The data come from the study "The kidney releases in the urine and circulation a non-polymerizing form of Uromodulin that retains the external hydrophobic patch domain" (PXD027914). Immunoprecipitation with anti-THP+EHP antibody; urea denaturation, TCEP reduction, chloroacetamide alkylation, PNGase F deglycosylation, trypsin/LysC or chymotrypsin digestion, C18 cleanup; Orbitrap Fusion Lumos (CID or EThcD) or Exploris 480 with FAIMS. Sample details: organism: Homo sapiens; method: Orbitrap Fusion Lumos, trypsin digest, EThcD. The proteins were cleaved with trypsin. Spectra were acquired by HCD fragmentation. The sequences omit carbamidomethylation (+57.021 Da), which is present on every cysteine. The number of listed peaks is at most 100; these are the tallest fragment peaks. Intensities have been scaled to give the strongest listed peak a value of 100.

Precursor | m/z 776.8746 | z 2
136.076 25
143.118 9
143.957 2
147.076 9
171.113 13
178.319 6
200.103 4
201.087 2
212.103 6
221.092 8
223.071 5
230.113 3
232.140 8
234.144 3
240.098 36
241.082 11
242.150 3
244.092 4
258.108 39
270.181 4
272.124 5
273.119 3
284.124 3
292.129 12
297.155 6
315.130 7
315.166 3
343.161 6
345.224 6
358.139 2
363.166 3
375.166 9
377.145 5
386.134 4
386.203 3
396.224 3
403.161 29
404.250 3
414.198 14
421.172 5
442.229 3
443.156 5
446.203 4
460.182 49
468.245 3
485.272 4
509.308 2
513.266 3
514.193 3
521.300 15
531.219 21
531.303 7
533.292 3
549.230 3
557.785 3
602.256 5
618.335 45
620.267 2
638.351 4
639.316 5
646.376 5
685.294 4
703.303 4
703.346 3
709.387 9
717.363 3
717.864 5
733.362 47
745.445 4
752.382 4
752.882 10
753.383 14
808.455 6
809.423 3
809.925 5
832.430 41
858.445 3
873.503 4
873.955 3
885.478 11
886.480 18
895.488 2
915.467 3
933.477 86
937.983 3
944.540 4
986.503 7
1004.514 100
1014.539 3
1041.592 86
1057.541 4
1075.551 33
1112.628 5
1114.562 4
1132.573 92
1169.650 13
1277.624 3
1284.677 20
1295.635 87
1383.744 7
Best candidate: EQYGAATVDSWLRG
Posterior probability: 99%
PTMs: none
Explained intensity: 65%
Backbone bonds with an ion: 11 of 13
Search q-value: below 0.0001
Precursor neutral mass: 1551.735 Da
Residues the ladder does not order: E1-Q2, R13-G14
Ions assigned:
immonium Y	136.076
internal GAA	200.103
internal YG	221.092
a(2)	230.113
y(2)	232.140
b(2)-18	240.098
b(2)-17	241.082
b(2)	258.108
internal QY	292.129
y(3)	345.224
internal YGAA	363.166
b(3)-18	403.161
b(3)	421.172
b(4)-18	460.182
b(5)-18	531.219
y(4)	531.303
b(5)	549.230
y(11)-18^2	557.785
b(6)-18	602.256
y(5)	618.335
b(6)	620.267
y(12)-18^2	639.316
b(7)-18	703.303
y(13)-18^2	703.346
y(6)	733.362
y(7)	832.430
y(8)-18	915.467
y(8)	933.477
y(9)-18	986.503
y(9)	1004.514
y(10)-18	1057.541
y(10)	1075.551
y(11)-18	1114.562
y(11)	1132.573
y(12)-18	1277.624
y(12)	1295.635
Probable second peptide in the scan: AVVDGAPAQVLEAVSK [z=2] - b(2) 171.113, y(2) 234.144, b(3) 270.181, y(4) 404.250, b(5) 442.229, b(6) 513.266, y(5) 533.292, y(6) 646.376, y(7) 745.445, y(8) 873.503, y(9) 944.540, y(10) 1041.592, y(11) 1112.628, y(12) 1169.650, y(13) 1284.677, y(14) 1383.744